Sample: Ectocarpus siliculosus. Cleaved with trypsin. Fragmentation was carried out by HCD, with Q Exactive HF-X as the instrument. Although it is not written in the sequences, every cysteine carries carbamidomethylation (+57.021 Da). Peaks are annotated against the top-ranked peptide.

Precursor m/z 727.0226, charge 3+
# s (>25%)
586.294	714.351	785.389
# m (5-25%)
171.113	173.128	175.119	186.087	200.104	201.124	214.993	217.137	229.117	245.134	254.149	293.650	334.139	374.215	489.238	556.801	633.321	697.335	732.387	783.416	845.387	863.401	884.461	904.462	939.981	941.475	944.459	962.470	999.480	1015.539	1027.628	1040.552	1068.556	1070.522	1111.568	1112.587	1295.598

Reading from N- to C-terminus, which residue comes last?
That is arginine (R).

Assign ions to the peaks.
171.113  int. VA
173.128  int. TV-CO
175.119  y1
200.104  int. AQ
201.124  int. TV
217.137  a2
245.134  b2
293.650  y5++
334.139  int. FAD
374.215  y3
489.238  y4
586.294  y5
714.351  y6
785.389  y7
845.387  b8-H2O
863.401  b8
884.461  y8
944.459  b9-H2O
962.470  b9
999.480  y9
1070.522  y10
1295.598  b12

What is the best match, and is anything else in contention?
- MLVGM[Oxidation]VDTVFADVAQPDQAR | fairly high
- M[Oxidation]LVGMVDTVFADVAQPDQAR | very low
Same sequence; the site is what is uncertain.

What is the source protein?
rRNA 2'-O-methyltransferase fibrillarin (Esi_0055_0035, D7G473), residues 152 to 171.